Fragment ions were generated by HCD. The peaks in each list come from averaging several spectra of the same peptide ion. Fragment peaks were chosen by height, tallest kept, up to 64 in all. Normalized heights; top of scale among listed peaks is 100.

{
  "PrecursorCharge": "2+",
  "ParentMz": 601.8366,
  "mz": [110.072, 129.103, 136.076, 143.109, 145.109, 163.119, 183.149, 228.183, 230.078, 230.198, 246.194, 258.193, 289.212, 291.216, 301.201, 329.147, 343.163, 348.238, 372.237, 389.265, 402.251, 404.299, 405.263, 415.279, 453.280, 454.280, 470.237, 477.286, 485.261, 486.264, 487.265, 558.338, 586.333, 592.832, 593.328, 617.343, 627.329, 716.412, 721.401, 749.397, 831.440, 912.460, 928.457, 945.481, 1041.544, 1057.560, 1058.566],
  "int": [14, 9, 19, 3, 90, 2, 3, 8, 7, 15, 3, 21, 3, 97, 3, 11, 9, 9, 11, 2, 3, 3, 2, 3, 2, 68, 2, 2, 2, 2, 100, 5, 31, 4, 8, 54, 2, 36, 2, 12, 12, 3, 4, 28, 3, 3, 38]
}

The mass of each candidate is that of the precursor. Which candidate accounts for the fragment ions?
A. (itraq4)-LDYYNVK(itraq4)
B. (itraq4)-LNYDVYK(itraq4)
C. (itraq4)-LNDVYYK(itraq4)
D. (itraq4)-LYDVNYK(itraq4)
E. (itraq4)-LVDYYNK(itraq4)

C fits best.

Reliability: firm
Interpreted peaks:
b3: 487.265
y1: 291.216
cleaved tag: 145.109
y2: 454.280
y3: 617.343
y4: 716.412
b4: 586.333
y6: 945.481
b1: 258.193
Y immonium: 136.076
a1: 230.198
b5: 749.397
y5: 831.440
NDV internal: 329.147
b2: 372.237
prec-NH3++: 593.328
ND internal: 230.078
a4: 558.338
prec-H2O++: 592.832
y6-NH3: 928.457
b6: 912.460
a5: 721.401
b3-NH3: 470.237